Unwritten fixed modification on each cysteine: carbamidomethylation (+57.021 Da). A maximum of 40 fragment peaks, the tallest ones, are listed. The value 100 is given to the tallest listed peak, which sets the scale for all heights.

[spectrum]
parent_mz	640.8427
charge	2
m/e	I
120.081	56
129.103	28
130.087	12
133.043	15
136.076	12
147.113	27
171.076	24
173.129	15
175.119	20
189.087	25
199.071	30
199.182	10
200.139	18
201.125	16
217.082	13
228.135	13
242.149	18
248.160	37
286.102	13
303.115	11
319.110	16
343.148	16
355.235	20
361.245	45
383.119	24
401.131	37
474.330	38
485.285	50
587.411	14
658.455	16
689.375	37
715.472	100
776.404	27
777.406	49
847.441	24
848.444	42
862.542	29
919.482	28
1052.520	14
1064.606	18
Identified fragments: {"715.47": "y7", "120.08": "imm(F)", "361.25": "y3", "474.33": "y4", "401.13": "b4-H2O", "248.16": "y2", "199.07": "b2-H2O", "862.54": "y8", "129.10": "y1-H2O", "147.11": "y1", "189.09": "a2", "355.24": "int. GAII", "242.15": "int. GAI", "1064.61": "y10", "658.46": "y6", "587.41": "y5", "286.10": "b3-H2O", "217.08": "b2", "130.09": "y1-NH3"}
Leading candidate: ESSDFGAIILTK
Chance of being right: 99%
Mods: none; Error: +3.8 ppm; Bonds covered: 9 of 11; Protein match: Signal recognition particle subunit SRP54 (SRP54, P20424); Position in protein: 246-257; Protein's organism: Saccharomyces cerevisiae; Order not fixed by the main ion series: E1-S2, S3-D4

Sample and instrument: Organisms in this study: Chlamydomonas reinhardtii and Saccharomyces cerevisiae. Sample details: material: cell lysate; medium: full medium with 2% glucose; extract: GFP-Trap co-immunoprecipitation, on-bead tryptic digest. Digestion: trypsin. These spectra were measured on Q Exactive HF. Fragment peaks have been charge-reduced to 1+ wherever their charge could be determined.